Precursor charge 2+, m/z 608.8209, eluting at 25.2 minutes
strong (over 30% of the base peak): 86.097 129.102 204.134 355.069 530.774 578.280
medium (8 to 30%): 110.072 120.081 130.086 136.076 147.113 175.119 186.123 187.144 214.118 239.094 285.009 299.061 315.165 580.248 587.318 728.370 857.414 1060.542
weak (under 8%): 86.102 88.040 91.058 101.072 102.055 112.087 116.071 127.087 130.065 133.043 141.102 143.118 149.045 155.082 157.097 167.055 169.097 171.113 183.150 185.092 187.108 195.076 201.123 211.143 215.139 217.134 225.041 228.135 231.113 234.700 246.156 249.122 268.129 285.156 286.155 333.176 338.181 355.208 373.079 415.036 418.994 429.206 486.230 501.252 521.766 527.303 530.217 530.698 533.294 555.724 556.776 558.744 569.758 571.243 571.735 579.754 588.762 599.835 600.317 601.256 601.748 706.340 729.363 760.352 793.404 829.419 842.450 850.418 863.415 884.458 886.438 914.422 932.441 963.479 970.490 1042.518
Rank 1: [Carbamyl]-IPTRPFEEGK
Confidence in the match: 99%
Not ruled out: none
Modified residues: carbamylation on the N-terminus; Elemental formula: C54H85N15O17; Monoisotopic mass: 1215.6248 Da; Mass error: +2.0 ppm; Share of listed intensity explained: 49%; Backbone bonds with an ion: 5 of 9; Precursor neutral mass: 1215.627 Da
Explained peaks: imm. L/I = 86.097, imm. E = 102.055, imm. R-NH3 = 112.087, imm. F = 120.081, a_1 = 129.102, y_1-NH3 = 130.086, y_1 = 147.113, b_1 = 157.097, y_2-H2O = 186.123, y_2-NH3 = 187.108, y_2 = 204.134, y_3-H2O = 315.165, y_3 = 333.176, PTR internal = 355.208, y_9-H2O²⁺ = 521.766, y_9²⁺ = 530.774, y_6 = 706.340, PTRPFE internal = 728.370, b_7 = 884.458, y_9 = 1060.542

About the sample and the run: Species of origin: Homo sapiens. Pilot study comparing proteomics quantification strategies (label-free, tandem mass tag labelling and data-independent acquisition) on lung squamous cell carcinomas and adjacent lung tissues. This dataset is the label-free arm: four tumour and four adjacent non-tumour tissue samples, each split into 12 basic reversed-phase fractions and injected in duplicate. Experimental condition: material: lung tissue; clinical group: lung squamous cell carcinoma tumor; method: label-free LC-MS/MS, Q Exactive, basic reversed-phase fractionation; fraction: bRPLC fraction 09. Proteins were proteolysed with trypsin. Frag. method: HCD.